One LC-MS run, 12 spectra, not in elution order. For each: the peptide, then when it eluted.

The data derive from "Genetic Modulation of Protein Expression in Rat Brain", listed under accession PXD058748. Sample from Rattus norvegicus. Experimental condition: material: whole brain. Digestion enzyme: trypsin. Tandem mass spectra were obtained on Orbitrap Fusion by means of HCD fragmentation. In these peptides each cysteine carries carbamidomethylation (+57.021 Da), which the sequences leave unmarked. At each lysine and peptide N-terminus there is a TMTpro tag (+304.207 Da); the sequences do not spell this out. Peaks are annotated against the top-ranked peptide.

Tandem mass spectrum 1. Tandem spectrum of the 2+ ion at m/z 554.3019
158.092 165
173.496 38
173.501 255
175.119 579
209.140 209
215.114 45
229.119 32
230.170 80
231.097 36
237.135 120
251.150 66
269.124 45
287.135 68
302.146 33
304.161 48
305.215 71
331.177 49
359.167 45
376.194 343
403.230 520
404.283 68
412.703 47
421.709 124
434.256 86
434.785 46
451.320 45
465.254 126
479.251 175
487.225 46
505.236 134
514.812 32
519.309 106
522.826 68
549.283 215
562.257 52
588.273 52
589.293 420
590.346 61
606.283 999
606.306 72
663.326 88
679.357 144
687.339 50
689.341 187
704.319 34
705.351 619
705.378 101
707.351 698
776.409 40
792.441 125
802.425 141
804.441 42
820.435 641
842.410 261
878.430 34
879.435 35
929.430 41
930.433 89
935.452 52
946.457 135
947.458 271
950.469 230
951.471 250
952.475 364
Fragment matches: 175.12 -> y1+ +R | 304.16 -> y2+ +E | 403.23 -> y3+ +V | 589.29 -> y5+ +AD | 704.32 -> y6+ +D | 404.28 -> b1+ +V | 519.31 -> b2+ +D | 590.35 -> b3+ +A | 705.38 -> b4+ +D | 804.44 -> b5+ +V | 158.09 -> y1-NH3+ | 287.14 -> y2-NH3+ | 305.22 -> tag ion
Suggested sequence: VDADVER
Probability: 95%
Eluted at 20.2 min

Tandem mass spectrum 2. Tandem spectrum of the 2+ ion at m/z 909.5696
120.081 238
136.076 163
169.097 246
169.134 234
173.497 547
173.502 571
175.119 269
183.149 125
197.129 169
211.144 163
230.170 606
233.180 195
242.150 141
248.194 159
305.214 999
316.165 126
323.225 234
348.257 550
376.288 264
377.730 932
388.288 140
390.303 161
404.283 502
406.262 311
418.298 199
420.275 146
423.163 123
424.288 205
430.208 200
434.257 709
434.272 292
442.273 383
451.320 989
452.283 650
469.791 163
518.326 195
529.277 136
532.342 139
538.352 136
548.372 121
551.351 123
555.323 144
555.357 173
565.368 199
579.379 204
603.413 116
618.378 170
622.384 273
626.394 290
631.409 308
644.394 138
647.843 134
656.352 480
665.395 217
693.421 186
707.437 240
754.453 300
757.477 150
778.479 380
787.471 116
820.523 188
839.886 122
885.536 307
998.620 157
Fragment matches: 451.32 -> y1+ +K | 579.38 -> y2+ +Q | 707.44 -> y3+ +Q | 820.52 -> y4+ +L | 434.26 -> b1+ +E | 644.39 -> b3+ +PI | 757.48 -> b4+ +L | 885.54 -> b5+ +Q | 998.62 -> b6+ +I | 406.26 -> a1+ | 452.28 -> int(PILQ) | 565.37 -> int(PILQI) | 305.21 -> tag ion
Suggested sequence: EPILQILQQK
Probability: 99%
Eluted at 93.6 min

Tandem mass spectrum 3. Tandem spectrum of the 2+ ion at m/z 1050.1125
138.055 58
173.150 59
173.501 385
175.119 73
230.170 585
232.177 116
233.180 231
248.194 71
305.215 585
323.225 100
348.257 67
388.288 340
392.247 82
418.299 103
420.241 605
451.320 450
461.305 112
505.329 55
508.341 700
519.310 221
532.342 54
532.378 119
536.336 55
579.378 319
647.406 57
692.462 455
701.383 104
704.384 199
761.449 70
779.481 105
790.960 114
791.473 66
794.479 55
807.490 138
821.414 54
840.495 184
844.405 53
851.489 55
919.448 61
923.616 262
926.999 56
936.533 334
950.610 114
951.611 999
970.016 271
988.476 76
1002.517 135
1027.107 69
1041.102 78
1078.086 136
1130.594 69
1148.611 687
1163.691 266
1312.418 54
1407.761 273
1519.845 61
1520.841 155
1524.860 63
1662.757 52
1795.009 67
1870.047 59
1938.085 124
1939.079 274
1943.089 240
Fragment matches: 451.32 -> y1+ +K | 508.34 -> y2+ +G | 579.38 -> y3+ +A | 692.46 -> y4+ +L | 807.49 -> y5+ +D | 936.53 -> y6+ +E | 1148.61 -> y8+ +PD | 790.96 -> y9++ +K | 840.50 -> y10++ +V | 420.24 -> b1+ +D | 519.31 -> b2+ +V | 951.61 -> b3+ +K | 1163.69 -> b5+ +PD | 1407.76 -> b7+ +ED | 704.38 -> b7++ | 1520.84 -> b8+ +L | 1130.59 -> y8-H2O+ | 392.25 -> a1+ | 923.62 -> a3+ | 1041.10 -> prec-H2O++ | 532.38 -> int(VK) | 305.22 -> tag ion
Suggested sequence: DVKPDEDLAGK
Probability: 99%
Eluted at 41.9 min

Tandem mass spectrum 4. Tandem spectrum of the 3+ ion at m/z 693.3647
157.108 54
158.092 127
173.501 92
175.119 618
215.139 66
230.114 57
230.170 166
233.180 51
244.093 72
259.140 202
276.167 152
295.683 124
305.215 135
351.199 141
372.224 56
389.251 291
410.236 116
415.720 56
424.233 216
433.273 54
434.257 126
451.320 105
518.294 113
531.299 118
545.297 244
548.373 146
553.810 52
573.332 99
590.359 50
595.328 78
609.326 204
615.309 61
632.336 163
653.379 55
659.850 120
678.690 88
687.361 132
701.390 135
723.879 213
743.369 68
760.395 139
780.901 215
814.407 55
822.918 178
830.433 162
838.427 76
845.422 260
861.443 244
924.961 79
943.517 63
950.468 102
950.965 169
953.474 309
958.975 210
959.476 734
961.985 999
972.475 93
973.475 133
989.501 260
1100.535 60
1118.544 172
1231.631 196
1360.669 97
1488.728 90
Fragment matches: 175.12 -> y1+ +R | 276.17 -> y2+ +T | 389.25 -> y3+ +L | 518.29 -> y4+ +E | 632.34 -> y5+ +N | 760.40 -> y6+ +Q | 861.44 -> y7+ +T | 989.50 -> y8+ +Q | 1118.54 -> y9+ +E | 1231.63 -> y10+ +L | 1360.67 -> y11+ +E | 1488.73 -> y12+ +Q | 822.92 -> y13++ +R | 434.26 -> b1+ +E | 590.36 -> b2+ +R | 295.68 -> b2++ | 424.23 -> b4++ +QE | 545.30 -> b6++ +LE | 609.33 -> b7++ +Q | 659.85 -> b8++ +T | 723.88 -> b9++ +Q | 780.90 -> b10++ +N | 845.42 -> b11++ +E | 157.11 -> y1-H2O+ | 158.09 -> y1-NH3+ | 259.14 -> y2-NH3+ | 372.22 -> y3-NH3+ | 615.31 -> y5-NH3+ | 743.37 -> y6-NH3+ | 972.48 -> y8-NH3+ | 1100.54 -> y9-H2O+ | 814.41 -> y13-NH3++ | 573.33 -> b2-NH3+ | 701.39 -> b3-NH3+ | 351.20 -> b3-NH3++ | 830.43 -> b4-NH3+ | 415.72 -> b4-NH3++ | 943.52 -> b5-NH3+ | 687.36 -> prec-H2O+++ | 215.14 -> int(LT) | 230.11 -> int(QT) | 244.09 -> int(NE) | 305.22 -> tag ion
Suggested sequence: ERQELEQTQNELTR
Probability: 99%
Eluted at 31.3 min

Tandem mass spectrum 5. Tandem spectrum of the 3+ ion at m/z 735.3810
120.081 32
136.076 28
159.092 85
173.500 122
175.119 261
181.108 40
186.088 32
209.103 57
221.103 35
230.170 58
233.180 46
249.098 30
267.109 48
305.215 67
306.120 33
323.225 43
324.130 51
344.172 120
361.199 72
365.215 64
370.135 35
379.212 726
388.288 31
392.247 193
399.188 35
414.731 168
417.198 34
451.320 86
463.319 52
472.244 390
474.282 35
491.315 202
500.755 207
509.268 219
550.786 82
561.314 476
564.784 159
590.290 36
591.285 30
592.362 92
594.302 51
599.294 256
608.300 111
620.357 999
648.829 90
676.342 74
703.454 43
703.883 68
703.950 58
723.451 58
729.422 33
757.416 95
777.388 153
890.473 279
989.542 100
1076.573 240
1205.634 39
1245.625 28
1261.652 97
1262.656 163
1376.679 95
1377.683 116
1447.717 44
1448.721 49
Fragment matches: 175.12 -> y1+ +R | 361.20 -> y2+ +W | 474.28 -> y3+ +L | 561.31 -> y4+ +S | 676.34 -> y5+ +D | 777.39 -> y6+ +T | 890.47 -> y7+ +L | 989.54 -> y8+ +V | 1076.57 -> y9+ +S | 1261.65 -> y11+ +GQ | 1376.68 -> y12+ +D | 1447.72 -> y13+ +A | 392.25 -> b1+ +S | 491.32 -> b2+ +V | 620.36 -> b3+ +E | 757.42 -> b4+ +H | 379.21 -> b4++ | 414.73 -> b5++ +A | 472.24 -> b6++ +D | 500.76 -> b7++ +G | 564.78 -> b8++ +Q | 608.30 -> b9++ +S | 344.17 -> y2-NH3+ | 594.30 -> y10-NH3++ | 599.29 -> b9-H2O++ | 648.83 -> b10-H2O++ | 463.32 -> a2+ | 592.36 -> a3+ | 729.42 -> a4+ | 181.11 -> int(HA-CO) | 186.09 -> int(GQ) | 209.10 -> int(HA) | 249.10 -> int(EH-H2O) | 267.11 -> int(EH) | 324.13 -> int(HAD) | 417.20 -> int(LTDS) | 159.09 -> imm W | 305.22 -> tag ion | 1377.68 -> y12+ isotope | 1448.72 -> y13+ isotope
Suggested sequence: SVEHADGQSVLTDSLWR
Probability: 99%
Eluted at 64.9 min

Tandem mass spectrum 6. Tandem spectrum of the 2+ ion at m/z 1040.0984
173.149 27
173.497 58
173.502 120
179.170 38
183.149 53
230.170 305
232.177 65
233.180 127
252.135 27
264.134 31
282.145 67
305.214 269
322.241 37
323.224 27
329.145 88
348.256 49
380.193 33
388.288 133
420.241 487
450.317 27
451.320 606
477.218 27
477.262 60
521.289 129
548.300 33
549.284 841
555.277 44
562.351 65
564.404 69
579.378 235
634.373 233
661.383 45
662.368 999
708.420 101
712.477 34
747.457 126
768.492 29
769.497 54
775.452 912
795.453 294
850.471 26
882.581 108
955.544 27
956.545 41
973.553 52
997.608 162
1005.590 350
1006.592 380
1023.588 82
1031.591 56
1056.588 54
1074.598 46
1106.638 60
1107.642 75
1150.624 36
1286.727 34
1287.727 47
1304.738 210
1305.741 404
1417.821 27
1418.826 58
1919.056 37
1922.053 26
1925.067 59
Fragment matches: 451.32 -> y1+ +K | 579.38 -> y2+ +Q | 708.42 -> y3+ +E | 795.45 -> y4+ +S | 1005.59 -> y6+ +PI | 1106.64 -> y7+ +T | 1304.74 -> y9+ +PT | 1417.82 -> y10+ +L | 420.24 -> b1+ +D | 549.28 -> b2+ +E | 662.37 -> b3+ +I | 775.45 -> b4+ +L | 973.55 -> b6+ +PT | 1074.60 -> b7+ +T | 562.35 -> y2-NH3+ | 1286.73 -> y9-H2O+ | 955.54 -> b6-H2O+ | 1056.59 -> b7-H2O+ | 521.29 -> a2+ | 634.37 -> a3+ | 747.46 -> a4+ | 1031.59 -> prec-NH3++ | 555.28 -> int(PISEQ) | 305.21 -> tag ion | 1006.59 -> y6+ isotope | 1107.64 -> y7+ isotope | 1287.73 -> y9-H2O+ isotope
Suggested sequence: DEILPTTPISEQK
Probability: 99%
Eluted at 67.3 min

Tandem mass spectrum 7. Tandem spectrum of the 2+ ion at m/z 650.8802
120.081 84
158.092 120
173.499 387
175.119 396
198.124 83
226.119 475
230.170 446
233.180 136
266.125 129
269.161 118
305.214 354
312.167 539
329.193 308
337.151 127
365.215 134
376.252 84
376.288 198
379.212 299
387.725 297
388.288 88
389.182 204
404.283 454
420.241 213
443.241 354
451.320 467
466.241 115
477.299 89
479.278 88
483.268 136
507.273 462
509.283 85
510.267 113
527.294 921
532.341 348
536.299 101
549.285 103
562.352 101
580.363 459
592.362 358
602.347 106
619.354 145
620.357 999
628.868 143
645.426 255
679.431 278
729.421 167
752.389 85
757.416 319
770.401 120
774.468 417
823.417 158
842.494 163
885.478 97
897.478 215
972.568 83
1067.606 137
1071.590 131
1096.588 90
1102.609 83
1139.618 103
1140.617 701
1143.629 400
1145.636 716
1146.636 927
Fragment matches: 175.12 -> y1+ +R | 329.19 -> y3+ +PG | 527.29 -> y5+ +PT | 897.48 -> y8+ +QLE | 404.28 -> b1+ +V | 532.34 -> b2+ +Q | 645.43 -> b3+ +L | 774.47 -> b4+ +E | 972.57 -> b6+ +PT | 158.09 -> y1-NH3+ | 312.17 -> y3-NH3+ | 509.28 -> y5-H2O+ | 510.27 -> y5-NH3+ | 752.39 -> y7-NH3+ | 376.29 -> a1+ | 305.21 -> tag ion
Suggested sequence: VQLEPTPGR
Probability: 99%
Another precursor seems to contribute: DSLHQPQYVEK, charge 3, m/z 651.36; its peaks: 451.32 -> y1+ | 507.27 -> b2+ | 580.36 -> y2+ | 620.36 -> b3+ | 679.43 -> y3+ | 757.42 -> b4+ | 842.49 -> y4+ | 885.48 -> b5+ | 1067.61 -> y6+
Eluted at 32.4 min

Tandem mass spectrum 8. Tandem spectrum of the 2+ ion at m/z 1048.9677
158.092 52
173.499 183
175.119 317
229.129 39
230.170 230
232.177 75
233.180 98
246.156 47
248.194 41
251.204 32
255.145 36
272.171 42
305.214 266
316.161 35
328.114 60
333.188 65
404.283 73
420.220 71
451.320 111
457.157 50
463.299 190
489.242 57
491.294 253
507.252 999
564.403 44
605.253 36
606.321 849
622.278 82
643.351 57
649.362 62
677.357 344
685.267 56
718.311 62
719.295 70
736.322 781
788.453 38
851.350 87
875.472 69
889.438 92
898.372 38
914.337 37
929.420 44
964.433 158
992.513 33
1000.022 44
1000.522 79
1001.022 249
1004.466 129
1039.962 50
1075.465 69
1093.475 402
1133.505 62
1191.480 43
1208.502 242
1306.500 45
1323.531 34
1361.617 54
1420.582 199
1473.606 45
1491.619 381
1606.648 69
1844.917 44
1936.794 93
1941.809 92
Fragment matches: 175.12 -> y1+ +R | 246.16 -> y2+ +A | 333.19 -> y3+ +S | 420.22 -> y4+ +S | 507.25 -> y5+ +S | 622.28 -> y6+ +D | 736.32 -> y7+ +N | 851.35 -> y8+ +D | 964.43 -> y9+ +L | 1093.48 -> y10+ +E | 1208.50 -> y11+ +D | 1323.53 -> y12+ +D | 1420.58 -> y13+ +P | 1491.62 -> y14+ +A | 1606.65 -> y15+ +D | 491.29 -> b1+ +W | 606.32 -> b2+ +D | 677.36 -> b3+ +A | 889.44 -> b5+ +PD | 1004.47 -> b6+ +D | 1133.51 -> b7+ +E | 1361.62 -> b9+ +LD | 158.09 -> y1-NH3+ | 229.13 -> y2-NH3+ | 316.16 -> y3-NH3+ | 489.24 -> y5-H2O+ | 605.25 -> y6-NH3+ | 718.31 -> y7-H2O+ | 719.30 -> y7-NH3+ | 1075.47 -> y10-H2O+ | 1191.48 -> y11-NH3+ | 1306.50 -> y12-NH3+ | 1473.61 -> y14-H2O+ | 463.30 -> a1+ | 649.36 -> a3+ | 1039.96 -> prec-H2O++ | 328.11 -> int(PDD) | 457.16 -> int(PDDE) | 685.27 -> int(PDDELD) | 305.21 -> tag ion
Suggested sequence: WDAPDDELDNDSSSAR
Probability: 99%
Eluted at 44.8 min

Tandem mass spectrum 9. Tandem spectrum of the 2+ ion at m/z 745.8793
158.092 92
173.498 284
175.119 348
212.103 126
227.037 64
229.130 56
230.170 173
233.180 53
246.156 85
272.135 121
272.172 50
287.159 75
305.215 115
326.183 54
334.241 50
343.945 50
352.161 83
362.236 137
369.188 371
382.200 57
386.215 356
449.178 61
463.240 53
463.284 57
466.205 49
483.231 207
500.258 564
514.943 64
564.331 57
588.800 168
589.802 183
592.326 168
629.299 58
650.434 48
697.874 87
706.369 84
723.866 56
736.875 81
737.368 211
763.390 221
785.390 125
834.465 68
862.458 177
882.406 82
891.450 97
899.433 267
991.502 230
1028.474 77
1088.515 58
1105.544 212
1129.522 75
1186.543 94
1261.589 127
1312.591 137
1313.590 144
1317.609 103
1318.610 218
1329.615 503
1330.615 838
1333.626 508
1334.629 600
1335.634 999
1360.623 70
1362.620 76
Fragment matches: 175.12 -> y1+ +R | 386.22 -> y3+ +PN | 500.26 -> y4+ +N | 629.30 -> y5+ +E | 785.39 -> y7+ +GV | 899.43 -> y8+ +N | 1028.47 -> y9+ +E | 1129.52 -> y10+ +T | 362.24 -> b1+ +G | 463.28 -> b2+ +T | 592.33 -> b3+ +E | 706.37 -> b4+ +N | 763.39 -> b5+ +G | 862.46 -> b6+ +V | 991.50 -> b7+ +E | 1105.54 -> b8+ +N | 158.09 -> y1-NH3+ | 272.14 -> y2-NH3+ | 369.19 -> y3-NH3+ | 483.23 -> y4-NH3+ | 882.41 -> y8-NH3+ | 1088.52 -> b8-NH3+ | 334.24 -> a1+ | 564.33 -> a3+ | 834.47 -> a6+ | 736.88 -> prec-H2O++ | 737.37 -> prec-NH3++ | 212.10 -> int(NP) | 305.22 -> tag ion
Suggested sequence: GTENGVENPNR
Probability: 99%
Eluted at 12.9 min

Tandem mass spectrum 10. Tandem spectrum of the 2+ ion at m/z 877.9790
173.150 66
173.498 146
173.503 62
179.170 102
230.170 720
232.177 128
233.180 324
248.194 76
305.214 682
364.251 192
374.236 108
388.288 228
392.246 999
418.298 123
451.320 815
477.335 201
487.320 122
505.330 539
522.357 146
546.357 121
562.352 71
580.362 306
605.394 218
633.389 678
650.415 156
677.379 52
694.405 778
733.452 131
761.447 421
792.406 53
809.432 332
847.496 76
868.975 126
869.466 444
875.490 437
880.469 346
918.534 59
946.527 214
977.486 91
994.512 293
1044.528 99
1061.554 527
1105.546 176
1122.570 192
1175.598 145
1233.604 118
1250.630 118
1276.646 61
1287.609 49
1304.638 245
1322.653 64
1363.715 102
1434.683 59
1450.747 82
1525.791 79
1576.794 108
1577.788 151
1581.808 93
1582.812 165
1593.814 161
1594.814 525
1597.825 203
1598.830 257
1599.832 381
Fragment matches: 451.32 -> y1+ +K | 580.36 -> y2+ +E | 694.41 -> y3+ +N | 809.43 -> y4+ +D | 880.47 -> y5+ +A | 994.51 -> y6+ +N | 1122.57 -> y7+ +Q | 1250.63 -> y8+ +Q | 1363.72 -> y9+ +L | 392.25 -> b1+ +S | 505.33 -> b2+ +L | 633.39 -> b3+ +Q | 761.45 -> b4+ +Q | 875.49 -> b5+ +N | 946.53 -> b6+ +A | 1061.55 -> b7+ +D | 1175.60 -> b8+ +N | 1304.64 -> b9+ +E | 562.35 -> y2-H2O+ | 677.38 -> y3-NH3+ | 792.41 -> y4-NH3+ | 977.49 -> y6-NH3+ | 1105.55 -> y7-NH3+ | 1233.60 -> y8-NH3+ | 487.32 -> b2-H2O+ | 1044.53 -> b7-NH3+ | 1287.61 -> b9-NH3+ | 364.25 -> a1+ | 477.34 -> a2+ | 605.39 -> a3+ | 733.45 -> a4+ | 847.50 -> a5+ | 918.53 -> a6+ | 1276.65 -> a9+ | 868.98 -> prec-H2O++ | 869.47 -> prec-NH3++ | 305.21 -> tag ion
Suggested sequence: SLQQNADNEK
Probability: 99%
Eluted at 22.9 min

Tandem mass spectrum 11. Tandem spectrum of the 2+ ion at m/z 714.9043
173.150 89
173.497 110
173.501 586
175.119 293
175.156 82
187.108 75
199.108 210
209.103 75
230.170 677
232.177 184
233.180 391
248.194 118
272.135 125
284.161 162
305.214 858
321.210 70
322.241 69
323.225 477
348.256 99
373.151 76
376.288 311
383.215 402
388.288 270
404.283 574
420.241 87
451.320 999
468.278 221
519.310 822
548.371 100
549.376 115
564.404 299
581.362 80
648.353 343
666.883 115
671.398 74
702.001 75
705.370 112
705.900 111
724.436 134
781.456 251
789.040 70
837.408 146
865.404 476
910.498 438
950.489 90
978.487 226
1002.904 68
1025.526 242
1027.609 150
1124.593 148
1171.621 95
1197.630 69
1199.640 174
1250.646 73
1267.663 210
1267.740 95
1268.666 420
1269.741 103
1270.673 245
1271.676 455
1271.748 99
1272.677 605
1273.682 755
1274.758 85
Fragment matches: 451.32 -> y1+ +K | 564.40 -> y2+ +L | 724.44 -> y3+ +C | 781.46 -> y4+ +G | 910.50 -> y5+ +E | 1025.53 -> y6+ +D | 404.28 -> b1+ +V | 519.31 -> b2+ +D | 648.35 -> b3+ +E | 705.37 -> b4+ +G | 865.40 -> b5+ +C | 978.49 -> b6+ +L | 376.29 -> a1+ | 837.41 -> a5+ | 950.49 -> a6+ | 705.90 -> prec-H2O++ | 305.21 -> tag ion
Suggested sequence: VDEGCLK
Probability: 99%
Eluted at 34.8 min

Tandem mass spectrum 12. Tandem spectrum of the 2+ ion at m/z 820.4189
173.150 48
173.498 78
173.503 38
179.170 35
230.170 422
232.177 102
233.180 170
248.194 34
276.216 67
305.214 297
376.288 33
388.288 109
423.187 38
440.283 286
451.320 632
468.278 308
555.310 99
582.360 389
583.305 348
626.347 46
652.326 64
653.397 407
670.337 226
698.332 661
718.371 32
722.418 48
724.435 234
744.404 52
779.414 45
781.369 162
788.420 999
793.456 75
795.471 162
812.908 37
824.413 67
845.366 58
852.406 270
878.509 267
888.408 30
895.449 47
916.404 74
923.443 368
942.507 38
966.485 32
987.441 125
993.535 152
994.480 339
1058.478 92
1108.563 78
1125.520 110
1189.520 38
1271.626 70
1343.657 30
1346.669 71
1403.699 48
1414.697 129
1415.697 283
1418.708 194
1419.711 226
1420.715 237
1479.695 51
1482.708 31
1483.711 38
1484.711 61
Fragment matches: 451.32 -> y1+ +K | 582.36 -> y2+ +M | 653.40 -> y3+ +A | 724.44 -> y4+ +A | 795.47 -> y5+ +A | 942.51 -> y6+ +M(ox) | 468.28 -> b1+ +Y | 583.31 -> b2+ +D | 698.33 -> b3+ +D | 845.37 -> b4+ +M(ox) | 916.40 -> b5+ +A | 987.44 -> b6+ +A | 1058.48 -> b7+ +A | 1189.52 -> b8+ +M | 878.51 -> y6-CH4SO+ | 993.54 -> y7-CH4SO+ | 1108.56 -> y8-CH4SO+ | 781.37 -> b4-CH4SO+ | 852.41 -> b5-CH4SO+ | 923.44 -> b6-CH4SO+ | 994.48 -> b7-CH4SO+ | 1125.52 -> b8-CH4SO+ | 440.28 -> a1+ | 555.31 -> a2+ | 670.34 -> a3+ | 888.41 -> a5+ | 788.42 -> prec-CH4SO++ | 305.21 -> tag ion
Suggested sequence: YDDM(ox)AAAMK
Probability: 99%
Eluted at 33.4 min